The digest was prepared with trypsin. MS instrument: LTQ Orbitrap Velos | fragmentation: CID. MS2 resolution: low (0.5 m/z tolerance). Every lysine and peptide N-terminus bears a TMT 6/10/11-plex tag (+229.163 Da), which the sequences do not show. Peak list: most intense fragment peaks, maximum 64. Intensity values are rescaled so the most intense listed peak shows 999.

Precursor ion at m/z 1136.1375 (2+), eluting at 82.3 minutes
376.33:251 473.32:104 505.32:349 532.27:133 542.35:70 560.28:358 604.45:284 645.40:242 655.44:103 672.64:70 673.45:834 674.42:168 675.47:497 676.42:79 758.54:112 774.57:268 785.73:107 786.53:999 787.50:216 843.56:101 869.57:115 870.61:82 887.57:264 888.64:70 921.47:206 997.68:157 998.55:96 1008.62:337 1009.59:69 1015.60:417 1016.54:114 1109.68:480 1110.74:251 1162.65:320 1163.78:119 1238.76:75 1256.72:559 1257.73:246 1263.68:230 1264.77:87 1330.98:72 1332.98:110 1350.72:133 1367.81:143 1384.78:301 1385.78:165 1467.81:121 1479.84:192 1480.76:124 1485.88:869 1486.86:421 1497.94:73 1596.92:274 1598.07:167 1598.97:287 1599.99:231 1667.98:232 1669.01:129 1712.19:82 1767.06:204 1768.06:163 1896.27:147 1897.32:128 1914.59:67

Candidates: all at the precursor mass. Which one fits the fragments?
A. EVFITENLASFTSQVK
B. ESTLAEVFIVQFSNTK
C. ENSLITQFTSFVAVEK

ENSLITQFTSFVAVEK, candidate C.

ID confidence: 0.99
Peaks accounted for:
ion	m/z
y1	376.33
y2	505.32
y3	604.45
y4	675.47
y5	774.57
y6	921.47
y7	1008.62
y8	1109.68
y9	1256.72
y10	1384.78
y11	1485.88
y12	1598.97
y13	1712.19
b2	473.32
b3	560.28
b4	673.45
b5	786.53
b6	887.57
b7	1015.60
b8	1162.65
b9	1263.68
b10	1350.72
b11	1497.94
b12	1596.92
b13	1667.98
b14	1767.06
y9-H2O	1238.76
y10-NH3	1367.81
y11-H2O	1467.81
b3-H2O	542.35
b4-H2O	655.44
b6-H2O	869.57
b7-H2O	997.68
b11-H2O	1479.84
a3	532.27
a4	645.40
a5	758.54
b4 M+1	674.42
y4 M+1	676.42
b5 M+1	787.50
b6 M+1	888.64
y7 M+1	1009.59
b7 M+1	1016.54
y8 M+1	1110.74
b8 M+1	1163.78
y9 M+1	1257.73
b9 M+1	1264.77
y10 M+1	1385.78
y11 M+1	1486.86
b12 M+1	1598.07
y12 M+1	1599.99
b13 M+1	1669.01
b14 M+1	1768.06